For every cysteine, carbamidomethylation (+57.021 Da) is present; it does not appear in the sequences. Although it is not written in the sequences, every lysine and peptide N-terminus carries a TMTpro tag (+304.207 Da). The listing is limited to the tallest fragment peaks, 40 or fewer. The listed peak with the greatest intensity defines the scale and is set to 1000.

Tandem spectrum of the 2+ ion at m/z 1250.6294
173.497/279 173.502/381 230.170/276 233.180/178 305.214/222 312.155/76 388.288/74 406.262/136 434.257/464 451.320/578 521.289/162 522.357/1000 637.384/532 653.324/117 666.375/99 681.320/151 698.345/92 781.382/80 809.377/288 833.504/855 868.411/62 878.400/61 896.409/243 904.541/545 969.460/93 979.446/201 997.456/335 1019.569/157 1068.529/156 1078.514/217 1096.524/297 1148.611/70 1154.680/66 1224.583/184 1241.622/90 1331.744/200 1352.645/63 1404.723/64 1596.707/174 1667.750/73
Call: ESCQSTVQQEDAPVDAK
ID confidence: confident, 99%
Could also be: none in contention
PTMs: only the fixed ones
Formula: C91[13C]14H172N24[15N]4O39S
Calculated monoisotopic mass: 2499.2408 Da
Precursor error: +1.4 ppm
Share of listed intensity explained: 82%
Bonds covered: 15 of 16
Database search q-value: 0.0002
Observed mass: 2499.244 Da
Residues the ladder does not order: P13-V14
Identified fragments: 305.214 cleaved tag, 312.155 int(PVD), 406.262 a1, 434.257 b1, 451.320 y1, 521.289 b2, 522.357 y2, 637.384 y3, 653.324 a3, 681.320 b3, 781.382 a4, 809.377 b4, 833.504 y5, 868.411 a5, 878.400 b5-H2O, 896.409 b5, 904.541 y6, 969.460 a6, 979.446 b6-H2O, 997.456 b6, 1019.569 y7, 1068.529 a7, 1078.514 b7-H2O, 1096.524 b7, 1148.611 y8, 1224.583 b8, 1241.622 precursor-H2O²⁺, 1352.645 b9, 1404.723 y10, 1596.707 b11, 1667.750 b12

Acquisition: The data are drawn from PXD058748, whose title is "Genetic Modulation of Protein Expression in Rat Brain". Sampled organism(s): Rattus norvegicus. Sample details: material: whole brain. Proteins were subjected to digestion with trypsin. Spectra were recorded on Orbitrap Fusion using HCD fragmentation.